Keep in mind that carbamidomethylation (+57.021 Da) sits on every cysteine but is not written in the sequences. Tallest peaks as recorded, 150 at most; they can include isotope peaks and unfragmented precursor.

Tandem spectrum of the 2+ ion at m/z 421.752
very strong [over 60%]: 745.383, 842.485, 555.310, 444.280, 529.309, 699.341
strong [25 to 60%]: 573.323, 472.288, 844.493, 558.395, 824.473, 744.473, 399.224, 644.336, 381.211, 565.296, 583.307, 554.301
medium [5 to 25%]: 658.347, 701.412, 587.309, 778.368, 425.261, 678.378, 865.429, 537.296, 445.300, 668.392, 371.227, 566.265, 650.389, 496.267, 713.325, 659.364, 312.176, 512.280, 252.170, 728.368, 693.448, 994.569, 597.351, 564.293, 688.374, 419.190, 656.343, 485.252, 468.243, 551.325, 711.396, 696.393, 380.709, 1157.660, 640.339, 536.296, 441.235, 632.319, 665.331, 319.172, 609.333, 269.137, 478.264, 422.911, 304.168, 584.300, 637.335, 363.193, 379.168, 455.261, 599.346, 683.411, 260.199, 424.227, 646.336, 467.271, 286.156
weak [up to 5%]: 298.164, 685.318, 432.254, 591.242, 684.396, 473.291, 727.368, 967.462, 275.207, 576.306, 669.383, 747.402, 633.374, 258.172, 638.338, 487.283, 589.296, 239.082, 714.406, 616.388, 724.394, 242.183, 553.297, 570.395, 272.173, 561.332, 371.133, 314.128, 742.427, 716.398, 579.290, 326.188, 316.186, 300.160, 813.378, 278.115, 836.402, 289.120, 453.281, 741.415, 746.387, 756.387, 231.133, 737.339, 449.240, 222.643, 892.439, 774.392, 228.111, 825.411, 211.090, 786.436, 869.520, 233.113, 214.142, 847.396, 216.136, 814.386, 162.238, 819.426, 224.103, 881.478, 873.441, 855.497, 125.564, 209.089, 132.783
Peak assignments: 260.199 (y2 +IK); 444.280 (y4 +PS); 222.643 (y4²⁺); 573.323 (y5 +E); 701.412 (y6 +K); 399.224 (b3 +(fo)-LKE); 496.267 (b4 +P); 583.307 (b5 +S); 696.393 (b6 +I); 555.310 (y5-H2O); 683.411 (y6-H2O); 684.396 (y6-NH3); 252.170 (b2-H2O); 381.211 (b3-H2O); 478.264 (b4-H2O); 565.296 (b5-H2O); 678.378 (b6-H2O); 242.183 (a2); 371.227 (a3); 668.392 (a6)
Peptide: (fo)-LKEPSIK (confidence 0.65); or (fo)-LKEPSLK (confidence 0.15)
I/L variants: identical fragment masses.
Precursor neutral mass: 841.489 Da

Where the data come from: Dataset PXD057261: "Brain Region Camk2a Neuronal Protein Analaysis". Species of origin: Mus musculus. Recorded for this sample: extract: BONCAT-labelled protein enrichment (DBCO beads). Protease: trypsin. MS used: timsTOF Pro.